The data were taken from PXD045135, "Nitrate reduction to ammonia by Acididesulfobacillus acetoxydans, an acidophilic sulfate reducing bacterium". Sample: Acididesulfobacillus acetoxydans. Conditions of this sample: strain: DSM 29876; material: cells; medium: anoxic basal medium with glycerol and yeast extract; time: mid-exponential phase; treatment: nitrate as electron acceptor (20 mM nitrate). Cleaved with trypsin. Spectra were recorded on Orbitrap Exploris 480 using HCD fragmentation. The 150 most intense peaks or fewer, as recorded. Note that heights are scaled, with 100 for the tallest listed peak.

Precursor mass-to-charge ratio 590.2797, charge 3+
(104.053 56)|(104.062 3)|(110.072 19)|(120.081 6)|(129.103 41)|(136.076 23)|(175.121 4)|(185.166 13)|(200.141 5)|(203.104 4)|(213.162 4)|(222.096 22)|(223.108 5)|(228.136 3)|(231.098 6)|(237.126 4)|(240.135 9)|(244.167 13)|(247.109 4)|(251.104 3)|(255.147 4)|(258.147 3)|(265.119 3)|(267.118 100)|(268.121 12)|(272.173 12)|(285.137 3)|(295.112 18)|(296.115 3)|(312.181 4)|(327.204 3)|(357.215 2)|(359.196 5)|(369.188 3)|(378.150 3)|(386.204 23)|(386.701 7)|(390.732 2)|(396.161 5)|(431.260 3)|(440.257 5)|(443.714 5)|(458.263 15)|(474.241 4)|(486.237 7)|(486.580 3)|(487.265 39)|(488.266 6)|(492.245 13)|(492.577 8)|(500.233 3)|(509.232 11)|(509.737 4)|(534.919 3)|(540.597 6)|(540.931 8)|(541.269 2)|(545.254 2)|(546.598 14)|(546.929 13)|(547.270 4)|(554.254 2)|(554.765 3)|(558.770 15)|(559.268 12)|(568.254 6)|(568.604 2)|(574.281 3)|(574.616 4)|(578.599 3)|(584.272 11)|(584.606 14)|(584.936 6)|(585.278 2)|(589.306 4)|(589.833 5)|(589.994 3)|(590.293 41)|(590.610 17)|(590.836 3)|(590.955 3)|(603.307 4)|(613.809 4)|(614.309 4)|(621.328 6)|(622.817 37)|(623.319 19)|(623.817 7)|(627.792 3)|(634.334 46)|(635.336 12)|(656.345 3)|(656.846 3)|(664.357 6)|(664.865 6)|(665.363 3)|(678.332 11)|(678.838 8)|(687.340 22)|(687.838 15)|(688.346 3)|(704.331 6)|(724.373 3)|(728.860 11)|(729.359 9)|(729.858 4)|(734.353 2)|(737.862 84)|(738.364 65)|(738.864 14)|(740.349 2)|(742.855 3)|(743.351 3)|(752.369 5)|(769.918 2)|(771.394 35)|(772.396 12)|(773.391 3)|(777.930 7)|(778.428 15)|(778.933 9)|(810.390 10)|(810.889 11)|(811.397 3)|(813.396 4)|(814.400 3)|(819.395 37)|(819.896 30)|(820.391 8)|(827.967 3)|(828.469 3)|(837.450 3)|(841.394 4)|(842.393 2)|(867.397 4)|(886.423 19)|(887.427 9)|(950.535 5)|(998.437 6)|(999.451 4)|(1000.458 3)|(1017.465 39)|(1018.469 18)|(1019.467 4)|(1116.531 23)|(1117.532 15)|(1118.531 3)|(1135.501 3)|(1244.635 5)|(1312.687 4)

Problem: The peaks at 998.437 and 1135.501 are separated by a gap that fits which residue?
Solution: Between the peaks lies a gap of 137.064, matching histidine (H), for which the residue mass is 137.059.

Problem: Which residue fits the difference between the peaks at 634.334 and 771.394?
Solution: Observed difference: 137.060. Matching residue: histidine (H). Residue mass: 137.059.

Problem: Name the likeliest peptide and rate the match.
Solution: MYTEKVMDHFTNPR 99%

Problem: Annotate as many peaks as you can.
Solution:
  267.12 a2
  737.86 y12(2+)
  738.36 y12(2+) M+1
  104.05 imm(M)
  634.33 y5
  1017.47 y8
  487.27 y4
  819.40 y13(2+)
  622.82 y10(2+)
  771.39 y6
  819.90 y13(2+) M+1
  1116.53 y9
  386.20 y6(2+)
  136.08 imm(Y)
  687.34 y11(2+)
  886.42 y7
  110.07 imm(H)
  623.32 y10(2+) M+1
  1018.47 y8 M+1
  295.11 b2
  558.77 y9(2+)
  1117.53 y9 M+1
  687.84 y11(2+) M+1
  458.26 internal TEKV
  546.60 y13(3+)
  738.86 y12(2+) M+2
  584.61 prec-NH3(3+)
  492.25 y12(3+)
  546.93 y13(3+) M+1
  635.34 y5 M+1
  559.27 y9(2+) M+1
  772.40 y6 M+1
  272.17 y2
  268.12 a2 M+1
  509.23 y8(2+)
  728.86 y12-H2O(2+)
  584.27 prec-H2O(3+)
  678.33 y11-H2O(2+)
  810.89 y13-H2O(2+) M+1
  810.39 y13-H2O(2+)
  887.43 y7 M+1
  240.14 internal EK-H2O
  729.36 y12-H2O(2+) M+1
  820.39 y13(2+) M+2
  678.84 y11-H2O(2+) M+1
  492.58 y12(3+) M+1
  623.82 y10(2+) M+2
  231.10 internal TE
  584.94 prec-NH3(3+) M+1
  568.25 b9(2+)
  488.27 y4 M+1
  998.44 b8
  120.08 imm(F)
  752.37 b6
  359.20 internal TEK
  443.71 y7(2+)
  1244.64 y10
  396.16 b3
  613.81 y10-H2O(2+)
  255.15 y2-NH3
  175.12 y1
  474.24 internal KVMD
  237.13 internal YT-CO
  1019.47 y8 M+2
  203.10 internal TE-CO
  729.86 y12-H2O(2+) M+2
  614.31 y10-H2O(2+) M+1
  247.11 internal YT-H2O
  509.74 y8(2+) M+1
  1118.53 y9 M+2
  265.12 internal YT
  688.35 y11(2+) M+2
  258.15 internal EK
  500.23 y8-H2O(2+)
  811.40 y13-H2O(2+) M+2
  378.15 b3-H2O
  296.12 b2 M+1
  369.19 y3-NH3
  724.37 a6
  285.14 internal HF
  1135.50 b9
  357.22 internal EKV
  734.35 b6-H2O